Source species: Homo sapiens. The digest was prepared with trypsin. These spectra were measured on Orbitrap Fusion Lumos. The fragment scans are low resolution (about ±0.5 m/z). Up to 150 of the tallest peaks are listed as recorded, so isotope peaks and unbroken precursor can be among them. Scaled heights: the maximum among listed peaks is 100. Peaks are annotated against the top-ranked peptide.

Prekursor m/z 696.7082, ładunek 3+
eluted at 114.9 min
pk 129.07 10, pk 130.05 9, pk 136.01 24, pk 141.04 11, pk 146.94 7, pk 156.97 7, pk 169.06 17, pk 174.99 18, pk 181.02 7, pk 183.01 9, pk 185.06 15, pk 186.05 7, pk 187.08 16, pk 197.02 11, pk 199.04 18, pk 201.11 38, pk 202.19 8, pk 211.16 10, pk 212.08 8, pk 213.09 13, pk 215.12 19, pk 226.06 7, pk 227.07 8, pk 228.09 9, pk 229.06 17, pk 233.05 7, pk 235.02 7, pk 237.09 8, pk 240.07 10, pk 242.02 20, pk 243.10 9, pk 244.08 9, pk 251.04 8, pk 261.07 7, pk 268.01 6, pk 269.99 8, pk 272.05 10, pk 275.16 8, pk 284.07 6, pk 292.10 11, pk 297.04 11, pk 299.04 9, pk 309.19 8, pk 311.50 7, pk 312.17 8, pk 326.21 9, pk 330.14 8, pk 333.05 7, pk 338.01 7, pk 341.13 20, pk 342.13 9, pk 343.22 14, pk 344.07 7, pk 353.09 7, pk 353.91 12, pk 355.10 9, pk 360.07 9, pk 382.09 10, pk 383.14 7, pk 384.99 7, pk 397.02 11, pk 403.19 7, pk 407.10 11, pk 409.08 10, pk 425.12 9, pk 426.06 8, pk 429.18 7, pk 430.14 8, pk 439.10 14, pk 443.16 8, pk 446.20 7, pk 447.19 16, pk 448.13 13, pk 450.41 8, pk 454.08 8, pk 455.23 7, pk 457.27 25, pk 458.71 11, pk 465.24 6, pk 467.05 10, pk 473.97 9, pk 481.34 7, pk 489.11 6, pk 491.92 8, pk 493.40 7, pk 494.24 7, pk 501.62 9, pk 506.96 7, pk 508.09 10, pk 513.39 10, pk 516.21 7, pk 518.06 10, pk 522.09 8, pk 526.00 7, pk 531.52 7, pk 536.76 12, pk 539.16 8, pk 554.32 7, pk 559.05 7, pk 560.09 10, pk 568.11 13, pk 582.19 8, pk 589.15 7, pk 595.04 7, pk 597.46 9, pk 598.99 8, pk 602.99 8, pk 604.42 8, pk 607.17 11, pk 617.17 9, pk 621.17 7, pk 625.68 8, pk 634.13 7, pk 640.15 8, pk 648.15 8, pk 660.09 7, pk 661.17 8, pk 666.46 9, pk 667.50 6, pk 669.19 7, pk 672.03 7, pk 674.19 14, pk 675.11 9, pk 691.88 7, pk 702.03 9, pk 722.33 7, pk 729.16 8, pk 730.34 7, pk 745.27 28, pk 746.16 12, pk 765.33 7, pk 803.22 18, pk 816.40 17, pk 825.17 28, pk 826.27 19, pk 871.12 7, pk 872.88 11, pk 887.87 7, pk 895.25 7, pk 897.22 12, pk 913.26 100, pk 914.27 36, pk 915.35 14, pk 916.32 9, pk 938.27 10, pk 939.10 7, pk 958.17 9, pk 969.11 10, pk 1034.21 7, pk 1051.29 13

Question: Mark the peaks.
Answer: 174.99 -> y1, 360.07 -> y3, 447.19 -> y4, 560.09 -> y5, 674.19 -> y6, 745.27 -> y7, 816.40 -> y8, 913.26 -> y9, 457.27 -> y9++, 215.12 -> b2, 330.14 -> b3, 621.17 -> b5, 197.02 -> b2-H2O, 187.08 -> a2, 136.01 -> imm Y, 746.16 -> y7 M+1, 914.27 -> y9 M+1

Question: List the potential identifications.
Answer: LTDYQVTLQIPAANLSANR
Confidence in the match: 99%

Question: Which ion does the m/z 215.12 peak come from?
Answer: At m/z 215.12 the ion is b2, which denotes the first 2 residues (LT), charge 1+.

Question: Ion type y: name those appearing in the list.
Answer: y1, y3, y4, y5, y6, y7, y8 and y9.